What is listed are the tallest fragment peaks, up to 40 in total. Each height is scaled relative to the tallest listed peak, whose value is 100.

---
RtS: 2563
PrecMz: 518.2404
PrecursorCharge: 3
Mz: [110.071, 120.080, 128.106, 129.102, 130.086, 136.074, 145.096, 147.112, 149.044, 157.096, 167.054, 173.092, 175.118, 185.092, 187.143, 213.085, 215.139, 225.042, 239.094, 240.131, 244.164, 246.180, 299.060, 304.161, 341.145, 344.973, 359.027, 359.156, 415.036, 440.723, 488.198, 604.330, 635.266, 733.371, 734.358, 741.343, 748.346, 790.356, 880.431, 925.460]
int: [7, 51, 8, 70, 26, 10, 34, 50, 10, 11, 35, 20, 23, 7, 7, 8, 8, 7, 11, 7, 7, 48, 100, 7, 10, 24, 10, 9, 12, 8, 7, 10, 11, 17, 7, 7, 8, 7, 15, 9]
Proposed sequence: TADPDQALNHWER 0.90
Precursor error: -4.7 ppm; Share of listed intensity explained: 14%; Cleavages seen: 5 of 12; Taxon: Nitrospira moscoviensis; Measured neutral mass: 1551.699 Da; Order not shown by the fragments: T1-A2, D3-Q6, A7-L8, N9-W11
Fragment assignments: 175.118: y1 | 304.161: y2 | 741.343: y5 | 925.460: y7 | 173.092: b2 | 145.096: a2 | 110.071: imm. H

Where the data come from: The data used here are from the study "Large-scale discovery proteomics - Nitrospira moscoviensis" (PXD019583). Species: Nitrospira moscoviensis. Peptides were generated by digestion with trypsin. Which instrument? Q Exactive.